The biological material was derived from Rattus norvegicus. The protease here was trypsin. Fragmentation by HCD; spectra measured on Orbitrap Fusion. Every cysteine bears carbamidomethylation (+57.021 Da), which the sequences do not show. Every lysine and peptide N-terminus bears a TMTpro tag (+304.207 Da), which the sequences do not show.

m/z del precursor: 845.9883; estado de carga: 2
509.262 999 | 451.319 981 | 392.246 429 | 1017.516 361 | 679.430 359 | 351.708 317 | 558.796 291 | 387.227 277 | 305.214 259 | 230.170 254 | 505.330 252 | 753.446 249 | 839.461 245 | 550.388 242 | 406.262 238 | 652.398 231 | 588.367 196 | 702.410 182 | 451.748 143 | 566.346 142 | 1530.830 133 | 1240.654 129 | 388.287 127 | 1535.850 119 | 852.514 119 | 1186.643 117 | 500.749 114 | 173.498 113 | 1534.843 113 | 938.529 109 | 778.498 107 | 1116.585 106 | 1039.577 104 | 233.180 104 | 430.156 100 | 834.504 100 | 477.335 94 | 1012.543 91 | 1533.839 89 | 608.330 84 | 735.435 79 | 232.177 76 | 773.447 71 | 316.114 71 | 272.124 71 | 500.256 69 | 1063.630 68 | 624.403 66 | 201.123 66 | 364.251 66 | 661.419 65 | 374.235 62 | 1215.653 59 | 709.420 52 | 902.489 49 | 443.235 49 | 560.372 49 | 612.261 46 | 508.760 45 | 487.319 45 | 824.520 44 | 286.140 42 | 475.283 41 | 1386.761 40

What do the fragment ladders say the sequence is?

The uncharged mass of the precursor at m/z 845.9883 (2+) is 1689.962 Da.

y series, read from the C-terminus, starting from water plus a proton (19.018):
y1 451.319: +432.301 = K(+304.21)
y2 566.346: +115.027 = D
y3 679.430: +113.084 = L/I
y4 839.461: +160.031 = C(+57.02)
y5 938.529: +99.068 = V
y6 1039.577: +101.048 = T
y7 1186.643: +147.066 = F
Step from the final y ion to the whole peptide (MH+): 504.33 = a gap that fits L/I + S, or T + V, after taking off the terminal +304.21 (order open)

b ions: N-terminus first, starting mass one proton (1.007):
b1 392.246: +391.239 = S with the terminal +304.21
b2 505.330: +113.084 = L/I
b3 652.398: +147.068 = F
b4 753.446: +101.048 = T
b5 852.514: +99.068 = V
b6 1012.543: +160.029 = C(+57.02)
b8 1240.654: +228.111 = a gap that fits D + L/I, or E + V, or M + P (order open)
Remaining mass between the last b ion and MH+ - H2O: 432.30 = K(+304.21)

The sequence assigned to this spectrum is SIFTVCLDK, and its computed mass is 1689.962 Da. The ladders do not distinguish L from I.

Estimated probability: 0.99
Peaks accounted for: cleaved tag 305.214, a1 364.251, b1 392.246, y1 451.319, a2 477.335, b2-18 487.319, b2 505.330, y2 566.346, a3 624.403, b3 652.398, y3-18 661.419, y3 679.430, b4-18 735.435, b4 753.446, a5 824.520, b5-18 834.504, y4 839.461, b5 852.514, y5 938.529, b6 1012.543, y6 1039.577, y7 1186.643, b8 1240.654